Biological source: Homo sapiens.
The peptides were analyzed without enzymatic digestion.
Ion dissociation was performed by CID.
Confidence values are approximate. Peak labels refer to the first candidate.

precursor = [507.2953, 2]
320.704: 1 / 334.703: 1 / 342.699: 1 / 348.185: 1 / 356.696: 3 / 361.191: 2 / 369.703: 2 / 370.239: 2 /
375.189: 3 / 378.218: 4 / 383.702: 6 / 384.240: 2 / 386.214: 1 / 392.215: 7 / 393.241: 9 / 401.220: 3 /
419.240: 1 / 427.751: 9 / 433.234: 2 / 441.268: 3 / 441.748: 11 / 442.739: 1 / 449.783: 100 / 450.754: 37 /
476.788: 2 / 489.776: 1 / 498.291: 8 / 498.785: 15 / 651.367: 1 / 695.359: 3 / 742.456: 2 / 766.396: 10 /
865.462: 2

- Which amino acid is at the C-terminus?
  It is leucine or isoleucine (L/I).

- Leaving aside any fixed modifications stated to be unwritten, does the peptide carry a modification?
  None to report.

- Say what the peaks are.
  {"y7+": 742.456, "y8++": 449.783, "b6++": 356.696, "b7++": 392.215, "b8++": 441.748, "y8-NH3++": 441.268, "b6-NH3+": 695.359, "b6-NH3++": 348.185, "b7-NH3+": 766.396, "b7-NH3++": 383.702, "b8-NH3+": 865.462, "b8-NH3++": 433.234, "prec-H2O++": 498.291, "prec-NH3++": 498.785}

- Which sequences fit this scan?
  DRRVGQAVL
Assignment confidence: 0.99
Other contenders: none

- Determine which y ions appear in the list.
  y7 and y8.

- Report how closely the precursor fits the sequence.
  The m/z should be 507.2962 in theory, so the error is -1.7 ppm.

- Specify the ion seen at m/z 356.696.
  Identity of m/z 356.696: b6++ - the first 6 residues (DRRVGQ), charge 2+.

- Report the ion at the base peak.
  m/z 449.783 corresponds to y8++, i.e. the last 8 residues (RRVGQAVL), charge 2+.